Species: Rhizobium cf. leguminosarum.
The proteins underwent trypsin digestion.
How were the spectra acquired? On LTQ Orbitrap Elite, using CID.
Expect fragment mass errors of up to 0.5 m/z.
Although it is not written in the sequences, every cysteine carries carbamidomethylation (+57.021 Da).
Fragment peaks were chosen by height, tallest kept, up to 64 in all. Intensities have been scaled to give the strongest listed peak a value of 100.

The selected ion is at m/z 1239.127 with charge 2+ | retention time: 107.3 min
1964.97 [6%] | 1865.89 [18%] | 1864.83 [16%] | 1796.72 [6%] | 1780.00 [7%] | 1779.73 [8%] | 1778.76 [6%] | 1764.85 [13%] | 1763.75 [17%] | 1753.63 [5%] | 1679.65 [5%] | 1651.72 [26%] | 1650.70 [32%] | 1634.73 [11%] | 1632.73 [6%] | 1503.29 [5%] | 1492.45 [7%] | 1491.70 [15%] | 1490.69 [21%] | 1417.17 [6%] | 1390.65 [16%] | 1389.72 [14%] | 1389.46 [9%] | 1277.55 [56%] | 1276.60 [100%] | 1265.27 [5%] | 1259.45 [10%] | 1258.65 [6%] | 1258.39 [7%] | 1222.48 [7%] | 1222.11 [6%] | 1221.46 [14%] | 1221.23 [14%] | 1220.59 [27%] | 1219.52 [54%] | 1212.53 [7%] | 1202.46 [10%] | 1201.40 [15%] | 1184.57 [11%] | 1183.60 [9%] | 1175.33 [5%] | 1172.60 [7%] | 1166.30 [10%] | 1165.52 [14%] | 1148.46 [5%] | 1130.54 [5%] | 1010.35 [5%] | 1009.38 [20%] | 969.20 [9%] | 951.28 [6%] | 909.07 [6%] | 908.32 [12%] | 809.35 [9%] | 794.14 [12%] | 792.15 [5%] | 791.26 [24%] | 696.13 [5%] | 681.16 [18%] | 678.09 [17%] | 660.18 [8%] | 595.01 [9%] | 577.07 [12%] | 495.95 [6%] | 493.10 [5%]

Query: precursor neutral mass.
2476.239 Da, from (m/z − 1.00728) × 2.

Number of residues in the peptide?
23 amino acid residues.

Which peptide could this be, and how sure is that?
EPEGTVTLCTLGPLTNIGMAFQK
Certainty: very high

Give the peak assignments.
y12	1276.60
y12+i	1277.55
y11	1219.52
y15	1650.70
y11+i	1220.59
y15+i	1651.72
y14	1490.69
y9	1009.38
y6	681.16
y17+i	1865.89
y16	1763.75
y17	1864.83
y14+i	1491.70
b11	1201.40
y22-H2O^2	1165.52
y13	1389.72
y16+i	1764.85
y8	908.32
y12-NH3	1259.45
b6-H2O	595.01
b9-H2O	969.20
b8-H2O	809.35
b17-NH3	1779.73
b12	1258.39
b5-H2O	495.95
y15-H2O	1632.73
b17	1796.72
b17-H2O	1778.76
b7-H2O	696.13
y4	493.10
y9+i	1010.35